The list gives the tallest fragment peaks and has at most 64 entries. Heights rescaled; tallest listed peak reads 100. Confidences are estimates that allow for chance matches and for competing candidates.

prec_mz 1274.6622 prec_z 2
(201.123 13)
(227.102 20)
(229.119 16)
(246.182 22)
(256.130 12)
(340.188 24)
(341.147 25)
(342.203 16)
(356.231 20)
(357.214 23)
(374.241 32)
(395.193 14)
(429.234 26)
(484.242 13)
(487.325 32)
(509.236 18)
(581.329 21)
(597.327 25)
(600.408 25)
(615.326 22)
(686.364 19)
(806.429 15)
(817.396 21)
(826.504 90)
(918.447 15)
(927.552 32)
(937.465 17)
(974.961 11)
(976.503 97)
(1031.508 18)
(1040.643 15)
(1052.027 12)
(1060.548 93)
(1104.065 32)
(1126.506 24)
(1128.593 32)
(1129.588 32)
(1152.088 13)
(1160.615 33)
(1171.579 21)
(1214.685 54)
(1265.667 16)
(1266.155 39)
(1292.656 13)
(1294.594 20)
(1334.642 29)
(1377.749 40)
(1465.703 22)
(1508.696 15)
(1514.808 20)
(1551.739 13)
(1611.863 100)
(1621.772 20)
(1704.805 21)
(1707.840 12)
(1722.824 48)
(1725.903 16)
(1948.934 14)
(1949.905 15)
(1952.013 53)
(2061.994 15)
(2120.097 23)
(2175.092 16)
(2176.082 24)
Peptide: IDISPAPENPHYC(pam)LTPELLQVK
Match confidence: confident
Chemical formula: C115H182N28O35S | Error: +2.2 ppm | Cleavages seen: 16 of 21 | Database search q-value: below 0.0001 | Protein: Dedicator of cytokinesis protein 7 (DOCK7, Q96N67) | Protein positions: 511-532 | Taxon: Homo sapiens | Observed mass: 2547.310 Da
Assignments: 246.18 = y2, 374.24 = y3, 487.33 = y4, 600.41 = y5, 826.50 = y7, 927.55 = y8, 1040.64 = y9, 1214.69 = y10, 1377.75 = y11, 1514.81 = y12, 1611.86 = y13, 806.43 = y13++, 1725.90 = y14, 1952.01 = y16, 976.50 = y16++, 2120.10 = y18, 1060.55 = y18++, 1104.07 = y19++, 1160.62 = y20++, 229.12 = b2, 342.20 = b3, 429.23 = b4, 597.33 = b6, 937.47 = b9, 1171.58 = b11, 1334.64 = b12, 1508.70 = b13, 1621.77 = b14, 1722.82 = b15, 974.96 = b17++, 2061.99 = b18, 1031.51 = b18++, 2175.09 = b19, 356.23 = y3-H2O, 357.21 = y3-NH3, 1052.03 = y18-NH3++, 1704.81 = b15-H2O, 201.12 = a2, 1265.67 = prec-H2O++, 1266.16 = prec-NH3++, 227.10 = PE internal, 256.13 = SPA internal, 340.19 = PEL internal, 341.15 = PEN internal, 395.19 = PAPE internal, 509.24 = PAPEN internal, 581.33 = PELLQ internal, 2176.08 = b19 M+1

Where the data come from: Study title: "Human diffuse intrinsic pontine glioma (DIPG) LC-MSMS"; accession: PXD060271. Sample: Homo sapiens. Proteins were digested with trypsin. Mass spectrometer Q Exactive HF, fragmentation HCD.